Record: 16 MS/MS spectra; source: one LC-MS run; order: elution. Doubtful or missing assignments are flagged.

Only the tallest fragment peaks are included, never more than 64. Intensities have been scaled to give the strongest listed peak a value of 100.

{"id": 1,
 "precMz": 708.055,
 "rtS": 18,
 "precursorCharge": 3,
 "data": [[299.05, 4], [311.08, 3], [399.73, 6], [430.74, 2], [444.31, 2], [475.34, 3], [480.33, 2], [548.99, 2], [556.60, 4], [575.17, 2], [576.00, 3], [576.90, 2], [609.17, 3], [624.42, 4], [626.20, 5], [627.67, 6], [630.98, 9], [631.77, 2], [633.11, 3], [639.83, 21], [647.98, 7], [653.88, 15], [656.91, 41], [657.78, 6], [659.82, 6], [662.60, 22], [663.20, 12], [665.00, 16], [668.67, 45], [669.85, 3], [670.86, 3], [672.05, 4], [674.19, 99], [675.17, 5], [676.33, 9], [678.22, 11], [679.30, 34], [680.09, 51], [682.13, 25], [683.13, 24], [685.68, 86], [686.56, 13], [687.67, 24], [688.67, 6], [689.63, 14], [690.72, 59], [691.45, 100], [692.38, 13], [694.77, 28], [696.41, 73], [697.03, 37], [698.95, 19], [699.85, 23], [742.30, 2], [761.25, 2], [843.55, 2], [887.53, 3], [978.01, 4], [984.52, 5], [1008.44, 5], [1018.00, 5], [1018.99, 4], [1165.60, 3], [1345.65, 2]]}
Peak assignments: none made
Peptide: not identified

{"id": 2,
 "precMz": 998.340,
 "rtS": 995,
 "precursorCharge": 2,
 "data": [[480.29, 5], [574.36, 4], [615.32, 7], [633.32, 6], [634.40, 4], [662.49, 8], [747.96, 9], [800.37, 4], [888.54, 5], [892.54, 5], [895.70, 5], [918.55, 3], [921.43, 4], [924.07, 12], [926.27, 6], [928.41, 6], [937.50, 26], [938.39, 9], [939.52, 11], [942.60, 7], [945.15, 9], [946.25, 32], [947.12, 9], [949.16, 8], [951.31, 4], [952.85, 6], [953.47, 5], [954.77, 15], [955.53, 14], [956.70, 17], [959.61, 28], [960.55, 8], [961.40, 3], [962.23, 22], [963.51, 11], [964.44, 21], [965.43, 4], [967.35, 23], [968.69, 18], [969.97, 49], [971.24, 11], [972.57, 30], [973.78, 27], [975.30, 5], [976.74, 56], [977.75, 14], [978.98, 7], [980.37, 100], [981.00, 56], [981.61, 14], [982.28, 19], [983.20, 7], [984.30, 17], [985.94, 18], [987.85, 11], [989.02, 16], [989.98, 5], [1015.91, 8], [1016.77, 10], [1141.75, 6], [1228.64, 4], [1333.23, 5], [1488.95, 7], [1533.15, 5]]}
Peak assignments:
981.00 y8
Peptide: AYDEYEEDVMDEDDEE (uncertain)

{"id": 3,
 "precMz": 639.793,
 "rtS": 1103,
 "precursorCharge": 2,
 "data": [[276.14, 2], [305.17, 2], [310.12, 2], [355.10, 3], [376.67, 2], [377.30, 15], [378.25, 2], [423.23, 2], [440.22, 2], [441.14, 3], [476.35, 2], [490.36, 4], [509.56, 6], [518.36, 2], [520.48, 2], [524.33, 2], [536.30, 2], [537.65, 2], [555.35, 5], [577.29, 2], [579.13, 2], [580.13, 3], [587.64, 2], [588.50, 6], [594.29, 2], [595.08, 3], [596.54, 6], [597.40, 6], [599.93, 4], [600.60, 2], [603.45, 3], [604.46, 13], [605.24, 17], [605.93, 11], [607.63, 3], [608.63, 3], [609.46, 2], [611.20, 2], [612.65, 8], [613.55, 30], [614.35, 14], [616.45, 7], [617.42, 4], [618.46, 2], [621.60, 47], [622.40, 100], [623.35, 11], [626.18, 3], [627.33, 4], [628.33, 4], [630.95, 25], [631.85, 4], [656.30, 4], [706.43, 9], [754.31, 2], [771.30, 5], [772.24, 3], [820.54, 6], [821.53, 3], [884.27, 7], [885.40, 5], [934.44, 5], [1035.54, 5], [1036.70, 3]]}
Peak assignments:
276.14 y2 +EK
377.30 y3 +T
490.36 y4 +I
605.24 y5 +D
706.43 y6 +T
820.54 y7 +N
934.44 y8 +N
1035.54 y9 +T
441.14 b4-H2O
555.35 b5-H2O
656.30 b6-H2O
771.30 b7-H2O
630.95 p-H2O^2
378.25 y3 iso1
821.53 y7 iso1
1036.70 y9 iso1
Peptide: ENTNNTDITEK (secure)
Elemental formula: C50H83N15O24 | Theoretical neutral mass: 1277.5735 Da | Order not fixed by the main ion series: E1-N2, E10-K11

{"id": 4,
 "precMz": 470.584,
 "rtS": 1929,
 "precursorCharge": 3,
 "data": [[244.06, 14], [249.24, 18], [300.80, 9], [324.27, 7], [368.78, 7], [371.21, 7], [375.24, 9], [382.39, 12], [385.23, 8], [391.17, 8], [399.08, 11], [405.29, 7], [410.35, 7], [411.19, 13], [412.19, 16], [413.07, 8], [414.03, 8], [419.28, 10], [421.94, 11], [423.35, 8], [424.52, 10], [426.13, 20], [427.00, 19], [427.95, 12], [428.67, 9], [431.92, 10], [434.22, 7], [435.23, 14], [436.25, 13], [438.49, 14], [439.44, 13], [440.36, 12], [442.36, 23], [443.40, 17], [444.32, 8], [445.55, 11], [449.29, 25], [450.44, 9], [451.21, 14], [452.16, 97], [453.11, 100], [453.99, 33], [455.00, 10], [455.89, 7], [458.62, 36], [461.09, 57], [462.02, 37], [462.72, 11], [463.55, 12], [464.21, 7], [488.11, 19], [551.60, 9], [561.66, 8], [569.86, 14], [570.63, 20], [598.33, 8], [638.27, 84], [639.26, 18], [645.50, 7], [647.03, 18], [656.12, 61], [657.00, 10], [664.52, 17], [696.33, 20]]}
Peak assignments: none made
Peptide: unidentified

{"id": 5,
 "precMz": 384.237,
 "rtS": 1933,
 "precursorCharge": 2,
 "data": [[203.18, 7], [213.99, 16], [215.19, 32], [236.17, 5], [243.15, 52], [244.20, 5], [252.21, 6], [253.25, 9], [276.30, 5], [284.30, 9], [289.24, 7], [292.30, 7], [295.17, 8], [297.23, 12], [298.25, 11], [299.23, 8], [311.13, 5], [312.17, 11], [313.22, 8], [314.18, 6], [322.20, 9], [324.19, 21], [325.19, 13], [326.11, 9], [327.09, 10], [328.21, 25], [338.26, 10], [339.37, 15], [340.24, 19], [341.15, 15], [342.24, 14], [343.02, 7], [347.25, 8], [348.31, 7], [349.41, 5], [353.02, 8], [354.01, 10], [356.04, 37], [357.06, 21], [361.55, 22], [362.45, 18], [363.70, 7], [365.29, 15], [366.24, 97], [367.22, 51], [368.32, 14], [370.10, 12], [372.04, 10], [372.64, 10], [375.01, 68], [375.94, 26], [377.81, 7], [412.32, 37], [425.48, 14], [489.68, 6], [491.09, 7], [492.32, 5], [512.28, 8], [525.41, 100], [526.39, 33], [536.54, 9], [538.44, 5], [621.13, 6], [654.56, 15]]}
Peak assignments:
412.32 y4
525.41 y5 +L
654.56 y6 +E
243.15 b2 +IE
297.23 y3-H2O
338.26 b3-H2O
215.19 a2
375.01 p-H2O^2
526.39 y5 iso1
Peptide: IELPPAK (uncertain)

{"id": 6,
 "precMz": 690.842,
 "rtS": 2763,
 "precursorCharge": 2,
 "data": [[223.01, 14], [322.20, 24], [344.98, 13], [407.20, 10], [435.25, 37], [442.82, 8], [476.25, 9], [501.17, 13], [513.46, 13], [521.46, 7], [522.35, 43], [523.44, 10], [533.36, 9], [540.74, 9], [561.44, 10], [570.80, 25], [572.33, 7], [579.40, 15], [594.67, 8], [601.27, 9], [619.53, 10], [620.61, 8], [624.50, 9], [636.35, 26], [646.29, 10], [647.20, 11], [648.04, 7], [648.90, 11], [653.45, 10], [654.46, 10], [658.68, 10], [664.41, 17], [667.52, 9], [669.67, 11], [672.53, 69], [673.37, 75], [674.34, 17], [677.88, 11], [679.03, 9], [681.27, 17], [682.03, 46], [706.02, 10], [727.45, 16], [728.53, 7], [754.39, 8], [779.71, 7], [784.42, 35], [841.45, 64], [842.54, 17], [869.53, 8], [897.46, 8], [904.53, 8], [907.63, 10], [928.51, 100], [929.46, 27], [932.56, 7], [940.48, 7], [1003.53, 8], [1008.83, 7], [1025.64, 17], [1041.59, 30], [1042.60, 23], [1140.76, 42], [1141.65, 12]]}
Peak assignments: none made
Peptide: no reliable match

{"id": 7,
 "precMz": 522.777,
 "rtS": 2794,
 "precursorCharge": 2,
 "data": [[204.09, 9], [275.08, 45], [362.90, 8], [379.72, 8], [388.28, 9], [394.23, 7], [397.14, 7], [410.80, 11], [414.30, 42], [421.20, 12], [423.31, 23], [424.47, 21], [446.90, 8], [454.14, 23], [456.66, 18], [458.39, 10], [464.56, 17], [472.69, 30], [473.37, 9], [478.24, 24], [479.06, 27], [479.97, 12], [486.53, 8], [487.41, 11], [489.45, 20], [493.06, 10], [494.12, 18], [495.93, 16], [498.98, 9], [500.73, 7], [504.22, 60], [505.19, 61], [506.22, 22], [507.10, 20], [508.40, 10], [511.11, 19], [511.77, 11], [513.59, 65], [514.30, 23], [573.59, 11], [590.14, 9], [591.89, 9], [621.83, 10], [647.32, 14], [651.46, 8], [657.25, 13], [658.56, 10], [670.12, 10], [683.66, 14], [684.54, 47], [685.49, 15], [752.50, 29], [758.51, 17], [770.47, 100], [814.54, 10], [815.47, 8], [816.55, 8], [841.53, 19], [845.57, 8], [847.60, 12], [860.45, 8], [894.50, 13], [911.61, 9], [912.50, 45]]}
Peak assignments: none made
Peptide: no confident match

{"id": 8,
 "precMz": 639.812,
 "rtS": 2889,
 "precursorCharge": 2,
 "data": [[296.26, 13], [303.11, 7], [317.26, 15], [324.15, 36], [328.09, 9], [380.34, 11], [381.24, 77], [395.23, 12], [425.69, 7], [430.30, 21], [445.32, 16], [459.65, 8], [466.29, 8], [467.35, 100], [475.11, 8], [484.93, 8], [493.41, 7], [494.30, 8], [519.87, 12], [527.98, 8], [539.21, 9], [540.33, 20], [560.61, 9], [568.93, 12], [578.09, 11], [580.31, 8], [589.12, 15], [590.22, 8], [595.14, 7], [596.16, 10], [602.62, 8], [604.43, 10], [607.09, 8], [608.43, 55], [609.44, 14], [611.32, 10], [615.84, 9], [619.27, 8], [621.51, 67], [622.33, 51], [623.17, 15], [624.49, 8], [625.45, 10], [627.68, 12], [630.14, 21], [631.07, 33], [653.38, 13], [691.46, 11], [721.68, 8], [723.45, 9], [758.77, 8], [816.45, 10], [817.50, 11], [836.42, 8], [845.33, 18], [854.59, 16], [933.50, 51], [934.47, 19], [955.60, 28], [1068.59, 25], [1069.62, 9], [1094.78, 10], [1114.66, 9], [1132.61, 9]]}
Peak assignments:
445.32 y4
608.43 y5 +Y
836.42 y7 +DI
933.50 y8 +P
467.35 y8^2
1132.61 b10
328.09 b3-H2O
540.33 b5-H2O
653.38 b6-H2O
816.45 b7-H2O
1114.66 b10-H2O
631.07 p-H2O^2
609.44 y5 iso1
934.47 y8 iso1
Peptide: ESEPDIYNAIK (probable)
Elemental formula: C56H87N13O21 | Theoretical neutral mass: 1277.6139 Da | Order not fixed by the main ion series: E1-E3, D5-I6, N8-I10

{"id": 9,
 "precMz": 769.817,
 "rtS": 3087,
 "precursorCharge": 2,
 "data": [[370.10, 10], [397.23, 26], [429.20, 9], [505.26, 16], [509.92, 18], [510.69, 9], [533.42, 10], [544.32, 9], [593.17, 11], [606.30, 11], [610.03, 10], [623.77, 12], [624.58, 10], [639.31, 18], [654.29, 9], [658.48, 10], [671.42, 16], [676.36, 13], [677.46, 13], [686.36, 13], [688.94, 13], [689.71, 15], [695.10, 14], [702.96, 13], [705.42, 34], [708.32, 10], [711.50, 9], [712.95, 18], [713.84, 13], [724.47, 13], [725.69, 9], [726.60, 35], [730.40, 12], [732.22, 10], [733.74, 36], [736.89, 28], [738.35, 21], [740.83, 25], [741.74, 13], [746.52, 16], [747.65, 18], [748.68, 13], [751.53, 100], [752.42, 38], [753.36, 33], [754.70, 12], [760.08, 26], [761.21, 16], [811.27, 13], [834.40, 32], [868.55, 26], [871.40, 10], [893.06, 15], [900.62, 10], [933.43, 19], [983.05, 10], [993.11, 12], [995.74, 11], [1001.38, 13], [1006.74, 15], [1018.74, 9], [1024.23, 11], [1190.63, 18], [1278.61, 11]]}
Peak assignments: none made
Peptide: unassigned

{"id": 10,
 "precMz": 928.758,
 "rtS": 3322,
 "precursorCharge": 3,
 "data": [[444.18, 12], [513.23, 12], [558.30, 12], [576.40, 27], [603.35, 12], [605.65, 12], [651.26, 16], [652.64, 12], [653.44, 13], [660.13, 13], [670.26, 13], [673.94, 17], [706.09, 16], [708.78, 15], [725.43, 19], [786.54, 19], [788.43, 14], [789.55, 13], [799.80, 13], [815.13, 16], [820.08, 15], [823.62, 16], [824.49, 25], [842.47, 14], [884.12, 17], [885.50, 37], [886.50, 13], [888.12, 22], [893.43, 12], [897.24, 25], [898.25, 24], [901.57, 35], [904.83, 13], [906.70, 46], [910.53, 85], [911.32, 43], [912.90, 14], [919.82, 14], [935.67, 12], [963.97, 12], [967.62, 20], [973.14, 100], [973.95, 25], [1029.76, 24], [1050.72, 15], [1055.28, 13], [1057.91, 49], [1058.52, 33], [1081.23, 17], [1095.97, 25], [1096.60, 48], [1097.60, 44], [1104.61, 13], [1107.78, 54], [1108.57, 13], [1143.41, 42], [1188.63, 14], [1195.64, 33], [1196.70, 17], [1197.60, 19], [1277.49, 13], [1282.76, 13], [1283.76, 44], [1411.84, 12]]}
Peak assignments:
708.78 y14^2
973.14 y19^2
1057.91 y21^2 +GL
1107.78 y22^2 +V
1143.41 y23^2 +A
670.26 b8
1277.49 b27^2
1029.76 y20^2 or y10
Peptide: GNASGLAVGLPDGQMGNSEVGHMNMGAGR (probable)
Elemental formula: C111H182N38O40S3 | Theoretical neutral mass: 2783.2538 Da | Order not fixed by the main ion series: G1-L6, G9-L10, P11-M15, G16-A27, G28-R29

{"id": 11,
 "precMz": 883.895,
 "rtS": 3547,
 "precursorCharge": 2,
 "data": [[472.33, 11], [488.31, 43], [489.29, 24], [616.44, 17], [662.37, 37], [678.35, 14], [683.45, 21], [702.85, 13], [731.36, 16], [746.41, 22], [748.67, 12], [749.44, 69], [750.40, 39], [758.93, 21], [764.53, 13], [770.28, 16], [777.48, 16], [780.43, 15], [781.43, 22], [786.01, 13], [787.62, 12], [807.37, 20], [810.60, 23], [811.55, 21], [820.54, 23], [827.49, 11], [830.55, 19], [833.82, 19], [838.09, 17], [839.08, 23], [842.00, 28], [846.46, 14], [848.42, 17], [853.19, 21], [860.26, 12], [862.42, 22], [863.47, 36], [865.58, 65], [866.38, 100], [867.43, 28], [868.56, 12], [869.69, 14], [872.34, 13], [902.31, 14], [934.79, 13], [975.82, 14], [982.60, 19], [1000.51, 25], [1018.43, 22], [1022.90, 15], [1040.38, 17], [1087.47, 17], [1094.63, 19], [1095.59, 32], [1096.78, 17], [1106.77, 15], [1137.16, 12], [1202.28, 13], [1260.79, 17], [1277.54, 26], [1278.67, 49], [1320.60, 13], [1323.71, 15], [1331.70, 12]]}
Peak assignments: none made
Peptide: no peptide assigned

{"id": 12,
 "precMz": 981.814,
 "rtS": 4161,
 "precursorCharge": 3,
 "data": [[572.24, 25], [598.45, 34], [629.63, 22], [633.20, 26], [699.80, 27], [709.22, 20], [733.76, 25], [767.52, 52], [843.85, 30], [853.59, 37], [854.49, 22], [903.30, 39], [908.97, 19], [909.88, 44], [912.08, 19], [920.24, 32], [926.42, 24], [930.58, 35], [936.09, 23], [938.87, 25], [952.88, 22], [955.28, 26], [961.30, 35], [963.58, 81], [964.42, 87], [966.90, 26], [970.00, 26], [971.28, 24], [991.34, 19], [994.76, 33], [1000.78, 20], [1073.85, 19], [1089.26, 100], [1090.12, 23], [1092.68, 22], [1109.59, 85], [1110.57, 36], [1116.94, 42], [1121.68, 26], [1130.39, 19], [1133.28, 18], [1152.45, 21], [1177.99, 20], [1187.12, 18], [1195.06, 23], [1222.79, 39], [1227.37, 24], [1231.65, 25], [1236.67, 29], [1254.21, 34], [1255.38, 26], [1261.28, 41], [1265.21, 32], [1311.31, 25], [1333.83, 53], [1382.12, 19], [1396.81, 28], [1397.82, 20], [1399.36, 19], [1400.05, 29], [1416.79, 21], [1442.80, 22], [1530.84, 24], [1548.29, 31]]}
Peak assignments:
767.52 y6
994.76 y8 +NI
1109.59 y9 +D
1222.79 y10 +I
1396.81 y12 +SS
1130.39 y21^2
930.58 b10
1089.26 b23^2
1261.28 b26^2 +QDT
1399.36 b28^2 +YI
1092.68 y9-NH3
1416.79 b16-H2O
1530.84 b17-NH3
1333.83 b27-H2O^2
1110.57 y9 iso1
1397.82 y12 iso1
Peptide: LSGAATAINMGSDSASISSIDNIQDTYIK (probable)
Elemental formula: C123H203N33O48S | Theoretical neutral mass: 2942.4179 Da | Order not fixed by the main ion series: L1-I8, N9-M10, G11-I17, N22-I23, Q24-T26, Y27-I28

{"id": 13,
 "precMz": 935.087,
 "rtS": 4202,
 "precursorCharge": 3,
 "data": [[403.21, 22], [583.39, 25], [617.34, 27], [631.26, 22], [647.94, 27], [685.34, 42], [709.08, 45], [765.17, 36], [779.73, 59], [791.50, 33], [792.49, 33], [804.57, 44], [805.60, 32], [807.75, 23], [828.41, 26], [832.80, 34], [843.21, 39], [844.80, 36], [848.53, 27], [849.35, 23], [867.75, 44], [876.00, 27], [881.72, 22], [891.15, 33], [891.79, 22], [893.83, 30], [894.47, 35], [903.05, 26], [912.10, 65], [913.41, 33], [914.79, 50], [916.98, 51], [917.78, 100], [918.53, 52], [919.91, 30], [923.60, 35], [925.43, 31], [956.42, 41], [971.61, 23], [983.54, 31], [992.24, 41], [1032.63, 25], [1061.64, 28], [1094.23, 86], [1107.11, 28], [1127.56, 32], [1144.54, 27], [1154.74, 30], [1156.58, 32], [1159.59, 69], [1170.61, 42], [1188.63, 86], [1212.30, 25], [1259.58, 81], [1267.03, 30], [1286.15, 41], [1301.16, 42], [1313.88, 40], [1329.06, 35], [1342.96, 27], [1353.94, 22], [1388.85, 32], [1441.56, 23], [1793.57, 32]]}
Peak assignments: none made
Peptide: no reliable match

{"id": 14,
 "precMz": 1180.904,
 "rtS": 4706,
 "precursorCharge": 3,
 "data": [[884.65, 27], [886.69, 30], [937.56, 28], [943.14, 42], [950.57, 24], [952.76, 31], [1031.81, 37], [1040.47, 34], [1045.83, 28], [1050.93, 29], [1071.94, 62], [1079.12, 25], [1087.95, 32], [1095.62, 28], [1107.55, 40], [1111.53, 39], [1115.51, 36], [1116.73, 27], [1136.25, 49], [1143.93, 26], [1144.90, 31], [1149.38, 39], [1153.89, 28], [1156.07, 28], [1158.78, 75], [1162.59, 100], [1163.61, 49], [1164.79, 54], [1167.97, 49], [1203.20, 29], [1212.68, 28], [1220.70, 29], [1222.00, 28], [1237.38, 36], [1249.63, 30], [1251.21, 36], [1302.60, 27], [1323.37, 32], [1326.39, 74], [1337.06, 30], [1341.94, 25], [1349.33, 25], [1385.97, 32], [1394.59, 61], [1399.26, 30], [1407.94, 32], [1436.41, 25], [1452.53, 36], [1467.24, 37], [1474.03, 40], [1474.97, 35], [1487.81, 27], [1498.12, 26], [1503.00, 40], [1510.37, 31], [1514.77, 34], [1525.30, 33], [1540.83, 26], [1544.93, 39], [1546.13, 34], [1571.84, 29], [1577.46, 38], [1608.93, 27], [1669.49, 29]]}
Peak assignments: none made
Peptide: unassigned

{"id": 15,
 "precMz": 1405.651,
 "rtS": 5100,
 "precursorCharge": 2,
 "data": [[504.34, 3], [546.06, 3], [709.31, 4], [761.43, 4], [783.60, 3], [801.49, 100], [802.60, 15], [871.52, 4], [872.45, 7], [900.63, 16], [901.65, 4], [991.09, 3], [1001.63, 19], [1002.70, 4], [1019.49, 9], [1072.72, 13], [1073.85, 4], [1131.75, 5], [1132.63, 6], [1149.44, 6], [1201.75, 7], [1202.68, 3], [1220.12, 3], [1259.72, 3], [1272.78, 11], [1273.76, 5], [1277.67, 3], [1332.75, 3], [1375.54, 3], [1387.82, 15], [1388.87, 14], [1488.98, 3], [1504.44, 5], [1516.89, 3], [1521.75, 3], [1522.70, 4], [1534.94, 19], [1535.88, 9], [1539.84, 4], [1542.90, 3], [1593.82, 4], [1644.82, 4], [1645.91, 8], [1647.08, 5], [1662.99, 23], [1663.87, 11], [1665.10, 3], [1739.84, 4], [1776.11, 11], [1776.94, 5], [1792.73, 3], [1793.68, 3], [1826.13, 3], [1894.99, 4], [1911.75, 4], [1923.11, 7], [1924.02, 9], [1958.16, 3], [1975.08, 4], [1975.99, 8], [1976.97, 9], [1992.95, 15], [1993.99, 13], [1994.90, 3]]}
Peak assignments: none made
Peptide: unknown

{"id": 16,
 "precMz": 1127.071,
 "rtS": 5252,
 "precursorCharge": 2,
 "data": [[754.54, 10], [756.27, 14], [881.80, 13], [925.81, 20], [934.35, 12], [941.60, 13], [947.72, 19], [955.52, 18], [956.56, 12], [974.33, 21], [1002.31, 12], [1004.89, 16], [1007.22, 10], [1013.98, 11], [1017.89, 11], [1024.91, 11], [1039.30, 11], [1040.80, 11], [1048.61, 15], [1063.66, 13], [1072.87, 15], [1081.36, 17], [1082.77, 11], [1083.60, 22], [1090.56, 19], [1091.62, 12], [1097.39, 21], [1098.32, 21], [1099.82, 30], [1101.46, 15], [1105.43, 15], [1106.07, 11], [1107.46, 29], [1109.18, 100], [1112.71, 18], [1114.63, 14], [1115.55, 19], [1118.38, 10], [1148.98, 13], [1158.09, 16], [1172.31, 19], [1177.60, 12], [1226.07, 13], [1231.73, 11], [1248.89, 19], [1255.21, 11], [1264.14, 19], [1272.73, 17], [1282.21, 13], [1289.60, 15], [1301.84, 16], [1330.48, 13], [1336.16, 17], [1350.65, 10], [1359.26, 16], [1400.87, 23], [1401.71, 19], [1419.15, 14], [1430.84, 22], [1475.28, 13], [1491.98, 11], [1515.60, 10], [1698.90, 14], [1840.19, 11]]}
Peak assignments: none made
Peptide: unidentified

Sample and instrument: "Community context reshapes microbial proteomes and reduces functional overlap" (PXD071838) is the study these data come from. Enzyme: trypsin. The spectra were recorded with CID fragmentation. Fragment m/z values are accurate only to about 0.5.